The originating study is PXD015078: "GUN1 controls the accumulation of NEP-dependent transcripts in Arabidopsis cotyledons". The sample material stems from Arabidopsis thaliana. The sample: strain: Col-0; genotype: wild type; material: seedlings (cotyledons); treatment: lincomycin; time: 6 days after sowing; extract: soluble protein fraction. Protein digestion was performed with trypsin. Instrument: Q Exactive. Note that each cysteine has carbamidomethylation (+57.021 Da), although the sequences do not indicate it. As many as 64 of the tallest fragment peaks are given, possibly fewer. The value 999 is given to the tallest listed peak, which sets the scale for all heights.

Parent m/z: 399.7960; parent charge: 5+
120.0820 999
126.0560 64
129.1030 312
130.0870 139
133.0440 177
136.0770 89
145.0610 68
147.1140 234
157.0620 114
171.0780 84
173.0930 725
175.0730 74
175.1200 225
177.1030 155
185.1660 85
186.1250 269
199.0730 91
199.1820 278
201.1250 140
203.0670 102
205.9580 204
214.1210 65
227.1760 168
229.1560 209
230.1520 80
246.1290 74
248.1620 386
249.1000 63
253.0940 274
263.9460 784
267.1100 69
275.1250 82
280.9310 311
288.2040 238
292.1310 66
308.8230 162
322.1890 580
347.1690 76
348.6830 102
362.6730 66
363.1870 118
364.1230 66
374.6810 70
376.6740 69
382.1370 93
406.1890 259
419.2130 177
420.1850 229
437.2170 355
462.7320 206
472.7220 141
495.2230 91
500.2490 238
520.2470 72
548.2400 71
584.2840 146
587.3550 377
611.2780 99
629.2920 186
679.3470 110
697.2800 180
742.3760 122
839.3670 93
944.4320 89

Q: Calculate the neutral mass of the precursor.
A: 1993.944 Da [(m/z − 1.00728) × 5].

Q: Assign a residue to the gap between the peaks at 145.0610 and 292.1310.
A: Peak-to-peak difference 147.0700; matches phenylalanine (F), residue mass 147.0684.

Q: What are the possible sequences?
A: {"SGFIHHCLVSDLEHDTK": "99%"}

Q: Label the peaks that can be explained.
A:
147.1140 y_1 +K
248.1620 y_2 +T
363.1870 y_3 +D
500.2490 y_4 +H
629.2920 y_5 +E
742.3760 y_6 +L
944.4320 y_8 +SD
472.7220 y_8++
145.0610 b_2 +SG
292.1310 b_3 +F
839.3670 b_7
420.1850 b_7++
129.1030 y_1-H2O
130.0870 y_1-NH3
230.1520 y_2-H2O
173.0930 y_3-H2O++
611.2780 y_5-H2O
382.1370 int. EHD
495.2230 int. DLEH
548.2400 int. IHHC
120.0820 immonium F
133.0440 immonium C(cam)

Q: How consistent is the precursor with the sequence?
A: Calc. m/z 399.7936, error +6.0 ppm.

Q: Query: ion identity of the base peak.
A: m/z: 120.0820 | Ion: immonium F | Description: the immonium ion of phenylalanine

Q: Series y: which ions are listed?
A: y1, y2, y3, y4, y5, y6 and y8.